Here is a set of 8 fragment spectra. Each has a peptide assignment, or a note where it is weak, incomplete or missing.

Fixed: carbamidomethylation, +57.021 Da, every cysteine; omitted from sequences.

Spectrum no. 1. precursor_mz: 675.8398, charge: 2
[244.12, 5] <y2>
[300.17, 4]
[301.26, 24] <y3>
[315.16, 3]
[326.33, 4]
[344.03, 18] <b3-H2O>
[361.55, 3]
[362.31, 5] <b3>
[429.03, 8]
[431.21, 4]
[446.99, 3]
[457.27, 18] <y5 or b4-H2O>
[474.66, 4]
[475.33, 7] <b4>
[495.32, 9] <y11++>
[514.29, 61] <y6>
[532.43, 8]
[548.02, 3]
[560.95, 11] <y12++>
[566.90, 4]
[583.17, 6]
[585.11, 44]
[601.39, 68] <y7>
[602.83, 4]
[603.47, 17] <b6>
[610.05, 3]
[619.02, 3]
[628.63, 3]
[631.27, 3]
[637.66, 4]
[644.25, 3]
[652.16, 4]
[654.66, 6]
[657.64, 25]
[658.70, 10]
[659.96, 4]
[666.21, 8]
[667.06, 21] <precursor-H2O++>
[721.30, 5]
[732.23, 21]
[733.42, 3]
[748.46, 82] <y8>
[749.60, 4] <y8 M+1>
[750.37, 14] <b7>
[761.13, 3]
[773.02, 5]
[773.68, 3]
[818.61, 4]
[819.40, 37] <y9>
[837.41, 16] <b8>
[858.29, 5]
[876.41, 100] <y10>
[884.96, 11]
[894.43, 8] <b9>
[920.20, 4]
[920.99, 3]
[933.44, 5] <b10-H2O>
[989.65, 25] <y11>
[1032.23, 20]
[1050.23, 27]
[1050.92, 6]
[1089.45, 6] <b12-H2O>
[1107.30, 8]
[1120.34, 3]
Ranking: {"Q(deam)TMLGAFSGGVGPK": "99%"}

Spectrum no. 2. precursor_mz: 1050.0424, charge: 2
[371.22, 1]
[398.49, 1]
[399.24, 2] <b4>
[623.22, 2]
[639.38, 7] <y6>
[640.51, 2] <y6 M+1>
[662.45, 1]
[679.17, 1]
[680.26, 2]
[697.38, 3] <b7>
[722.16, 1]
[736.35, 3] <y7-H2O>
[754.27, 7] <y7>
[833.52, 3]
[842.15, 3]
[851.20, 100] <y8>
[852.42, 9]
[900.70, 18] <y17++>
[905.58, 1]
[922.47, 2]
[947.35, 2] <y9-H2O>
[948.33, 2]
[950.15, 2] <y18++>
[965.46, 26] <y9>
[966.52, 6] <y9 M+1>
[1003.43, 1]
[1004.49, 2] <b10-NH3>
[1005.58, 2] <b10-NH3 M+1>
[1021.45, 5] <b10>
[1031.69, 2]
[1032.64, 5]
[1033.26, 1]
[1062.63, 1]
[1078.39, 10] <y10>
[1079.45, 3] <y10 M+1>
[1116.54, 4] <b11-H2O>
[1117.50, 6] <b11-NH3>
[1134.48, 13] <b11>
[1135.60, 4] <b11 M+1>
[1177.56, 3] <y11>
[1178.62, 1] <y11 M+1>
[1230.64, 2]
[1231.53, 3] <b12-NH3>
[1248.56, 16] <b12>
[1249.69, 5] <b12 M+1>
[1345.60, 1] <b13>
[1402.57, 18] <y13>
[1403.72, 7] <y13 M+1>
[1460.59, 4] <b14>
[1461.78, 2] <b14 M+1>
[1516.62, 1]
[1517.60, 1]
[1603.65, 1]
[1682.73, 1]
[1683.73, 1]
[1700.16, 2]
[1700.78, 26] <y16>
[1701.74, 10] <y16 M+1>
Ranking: {"VTVVPSNPQVINPN(deam)GGTNYK": "95%"}

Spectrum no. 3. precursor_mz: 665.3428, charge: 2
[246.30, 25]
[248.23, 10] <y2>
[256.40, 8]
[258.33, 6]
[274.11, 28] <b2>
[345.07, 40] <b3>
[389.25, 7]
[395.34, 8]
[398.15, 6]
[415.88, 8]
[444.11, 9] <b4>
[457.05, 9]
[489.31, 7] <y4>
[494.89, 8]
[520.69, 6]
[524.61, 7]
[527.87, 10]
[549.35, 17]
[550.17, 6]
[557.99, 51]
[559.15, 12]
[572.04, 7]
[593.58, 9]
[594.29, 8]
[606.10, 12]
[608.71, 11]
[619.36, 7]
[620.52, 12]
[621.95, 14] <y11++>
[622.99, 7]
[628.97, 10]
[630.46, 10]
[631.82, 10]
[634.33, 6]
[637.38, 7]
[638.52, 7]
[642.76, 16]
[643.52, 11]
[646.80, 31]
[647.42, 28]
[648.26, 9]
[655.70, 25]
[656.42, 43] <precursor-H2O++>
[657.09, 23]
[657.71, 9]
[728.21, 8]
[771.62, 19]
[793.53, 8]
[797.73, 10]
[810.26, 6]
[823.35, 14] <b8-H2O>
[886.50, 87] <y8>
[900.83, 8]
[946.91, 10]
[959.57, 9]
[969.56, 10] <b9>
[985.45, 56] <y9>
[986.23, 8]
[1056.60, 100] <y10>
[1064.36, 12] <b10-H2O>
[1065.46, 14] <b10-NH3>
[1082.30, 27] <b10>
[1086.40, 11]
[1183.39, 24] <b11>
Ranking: {"SWAVN(deam)NPAQLTK": "98%"}

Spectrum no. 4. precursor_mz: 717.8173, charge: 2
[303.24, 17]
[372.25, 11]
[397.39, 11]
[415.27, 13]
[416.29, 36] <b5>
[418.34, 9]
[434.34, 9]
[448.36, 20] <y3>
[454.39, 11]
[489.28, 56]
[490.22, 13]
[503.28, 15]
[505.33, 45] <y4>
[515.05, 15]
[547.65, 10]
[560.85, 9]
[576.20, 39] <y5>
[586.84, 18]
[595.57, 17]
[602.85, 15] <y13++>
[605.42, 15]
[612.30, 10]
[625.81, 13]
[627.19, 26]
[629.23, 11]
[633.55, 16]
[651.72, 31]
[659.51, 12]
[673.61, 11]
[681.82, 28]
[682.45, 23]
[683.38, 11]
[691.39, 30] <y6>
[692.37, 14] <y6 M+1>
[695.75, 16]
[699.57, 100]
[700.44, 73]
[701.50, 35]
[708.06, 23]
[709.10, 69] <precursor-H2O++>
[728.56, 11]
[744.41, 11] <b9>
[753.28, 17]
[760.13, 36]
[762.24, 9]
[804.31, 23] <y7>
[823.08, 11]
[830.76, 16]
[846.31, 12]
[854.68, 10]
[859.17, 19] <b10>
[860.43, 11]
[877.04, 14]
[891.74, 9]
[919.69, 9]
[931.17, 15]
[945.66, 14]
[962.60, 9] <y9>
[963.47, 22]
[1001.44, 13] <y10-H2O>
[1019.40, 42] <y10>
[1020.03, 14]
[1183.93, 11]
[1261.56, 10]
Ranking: {"DN(deam)GGAGGTIDAGCLR": "90%"}

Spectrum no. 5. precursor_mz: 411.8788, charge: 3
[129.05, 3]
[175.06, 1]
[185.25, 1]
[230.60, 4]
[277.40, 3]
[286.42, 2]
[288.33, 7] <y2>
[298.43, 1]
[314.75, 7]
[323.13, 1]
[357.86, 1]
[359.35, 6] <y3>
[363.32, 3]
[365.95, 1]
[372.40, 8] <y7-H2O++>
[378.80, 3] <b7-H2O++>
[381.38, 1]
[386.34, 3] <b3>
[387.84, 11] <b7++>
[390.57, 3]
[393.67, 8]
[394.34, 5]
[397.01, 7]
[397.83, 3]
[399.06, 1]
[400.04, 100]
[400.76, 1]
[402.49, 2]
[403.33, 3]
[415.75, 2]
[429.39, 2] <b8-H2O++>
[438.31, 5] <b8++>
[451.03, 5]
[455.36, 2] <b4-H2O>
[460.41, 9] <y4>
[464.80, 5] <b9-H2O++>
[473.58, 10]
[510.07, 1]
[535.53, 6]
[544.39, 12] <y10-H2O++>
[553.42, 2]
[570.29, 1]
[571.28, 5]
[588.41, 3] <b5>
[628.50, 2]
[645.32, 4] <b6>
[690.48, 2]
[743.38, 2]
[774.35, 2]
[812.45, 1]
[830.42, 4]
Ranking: {"KWASN(deam)GETALR": "98%"}

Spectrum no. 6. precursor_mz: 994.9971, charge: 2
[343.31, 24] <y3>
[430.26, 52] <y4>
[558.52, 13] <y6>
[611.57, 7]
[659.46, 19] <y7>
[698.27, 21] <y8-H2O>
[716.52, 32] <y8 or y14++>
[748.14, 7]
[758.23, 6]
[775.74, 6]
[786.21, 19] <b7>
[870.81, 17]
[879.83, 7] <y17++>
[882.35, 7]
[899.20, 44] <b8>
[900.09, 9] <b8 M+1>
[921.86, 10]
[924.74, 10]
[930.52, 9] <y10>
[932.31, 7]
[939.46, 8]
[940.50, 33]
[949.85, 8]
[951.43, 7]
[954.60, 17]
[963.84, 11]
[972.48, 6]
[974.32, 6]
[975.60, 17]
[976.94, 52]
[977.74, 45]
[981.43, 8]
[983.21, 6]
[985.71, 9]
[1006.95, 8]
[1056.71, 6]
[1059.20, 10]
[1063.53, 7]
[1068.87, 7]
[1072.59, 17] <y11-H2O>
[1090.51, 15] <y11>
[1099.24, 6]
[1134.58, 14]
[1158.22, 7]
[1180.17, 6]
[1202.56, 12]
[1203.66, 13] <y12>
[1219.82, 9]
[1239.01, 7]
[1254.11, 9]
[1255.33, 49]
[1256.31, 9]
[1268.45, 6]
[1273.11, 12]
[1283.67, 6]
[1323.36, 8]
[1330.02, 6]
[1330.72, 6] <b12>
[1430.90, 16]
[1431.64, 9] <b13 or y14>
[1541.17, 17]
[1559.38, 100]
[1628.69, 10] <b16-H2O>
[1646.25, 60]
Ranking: {"(fo)-TTPETDLICTLGTGASPVK": "90%"}

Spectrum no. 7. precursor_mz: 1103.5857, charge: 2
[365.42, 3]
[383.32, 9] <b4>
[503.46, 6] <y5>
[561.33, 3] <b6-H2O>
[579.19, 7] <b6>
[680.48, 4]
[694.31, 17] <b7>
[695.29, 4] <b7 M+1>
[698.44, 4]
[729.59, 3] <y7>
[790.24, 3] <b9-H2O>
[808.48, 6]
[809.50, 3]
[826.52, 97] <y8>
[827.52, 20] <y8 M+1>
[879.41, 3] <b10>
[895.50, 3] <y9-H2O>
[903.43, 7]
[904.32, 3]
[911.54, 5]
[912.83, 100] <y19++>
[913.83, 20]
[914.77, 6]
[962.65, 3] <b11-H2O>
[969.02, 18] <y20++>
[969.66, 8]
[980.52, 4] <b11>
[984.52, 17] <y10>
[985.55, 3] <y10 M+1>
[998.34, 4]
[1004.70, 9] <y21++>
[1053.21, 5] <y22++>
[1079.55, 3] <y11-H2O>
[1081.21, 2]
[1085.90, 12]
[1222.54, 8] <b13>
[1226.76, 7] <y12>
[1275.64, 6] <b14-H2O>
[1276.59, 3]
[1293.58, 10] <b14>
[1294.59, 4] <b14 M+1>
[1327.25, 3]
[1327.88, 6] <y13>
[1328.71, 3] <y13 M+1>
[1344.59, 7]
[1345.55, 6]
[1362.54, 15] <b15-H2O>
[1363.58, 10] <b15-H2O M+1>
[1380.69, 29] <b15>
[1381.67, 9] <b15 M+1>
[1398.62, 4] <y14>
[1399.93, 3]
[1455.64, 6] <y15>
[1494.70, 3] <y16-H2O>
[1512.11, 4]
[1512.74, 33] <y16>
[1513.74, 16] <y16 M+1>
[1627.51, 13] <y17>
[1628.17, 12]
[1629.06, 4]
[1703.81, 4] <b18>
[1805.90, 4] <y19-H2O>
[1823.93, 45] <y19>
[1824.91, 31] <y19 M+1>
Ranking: {"TPALPVN(deam)GGATELASPPQ(deam)GSVLK": "99%"}

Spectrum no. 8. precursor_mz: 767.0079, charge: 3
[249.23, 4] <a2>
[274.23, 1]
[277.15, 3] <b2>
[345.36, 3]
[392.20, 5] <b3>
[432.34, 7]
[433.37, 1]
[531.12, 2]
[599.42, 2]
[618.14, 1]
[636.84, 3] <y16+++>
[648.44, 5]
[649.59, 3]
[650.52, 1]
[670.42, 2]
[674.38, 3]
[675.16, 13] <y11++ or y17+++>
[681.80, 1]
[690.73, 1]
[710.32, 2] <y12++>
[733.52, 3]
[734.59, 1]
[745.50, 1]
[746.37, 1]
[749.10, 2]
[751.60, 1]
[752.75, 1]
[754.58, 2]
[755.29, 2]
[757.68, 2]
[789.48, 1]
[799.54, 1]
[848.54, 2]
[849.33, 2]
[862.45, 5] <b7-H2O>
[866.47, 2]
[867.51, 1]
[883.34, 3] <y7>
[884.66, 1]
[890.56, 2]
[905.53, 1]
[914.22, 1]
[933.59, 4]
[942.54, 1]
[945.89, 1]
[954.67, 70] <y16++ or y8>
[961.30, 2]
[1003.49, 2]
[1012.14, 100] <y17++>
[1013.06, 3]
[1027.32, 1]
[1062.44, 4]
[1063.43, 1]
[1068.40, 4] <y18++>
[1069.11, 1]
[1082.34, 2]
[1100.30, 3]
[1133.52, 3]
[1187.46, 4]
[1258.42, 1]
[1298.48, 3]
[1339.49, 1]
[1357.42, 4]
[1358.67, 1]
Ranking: {"YLDPDFEAYCAAHSIQQDR": "80%", "none of these": "20%"}

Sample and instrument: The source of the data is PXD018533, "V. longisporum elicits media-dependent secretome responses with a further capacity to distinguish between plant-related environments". Sample source (organism): Verticillium longisporum. The study compares the secreted proteins (exoproteome) of the vascular plant pathogen Verticillium longisporum grown in different media, including non-plant media, pectin-rich simulated xylem medium and xylem sap extracted from Brassica napus. Pre-grown mycelium was shifted into each medium for four days, and supernatant proteins were analysed by gel-based label-free LC-MS/MS. Sample conditions: strain: Vl43; material: culture supernatant (exoproteome); medium: simulated xylem medium; time: 4 days in test medium after 4 days pre-culture. Protein digestion was performed with trypsin. Note that the data were acquired on LTQ Orbitrap Velos with CID fragmentation. Expect fragment mass errors of up to 0.5 m/z.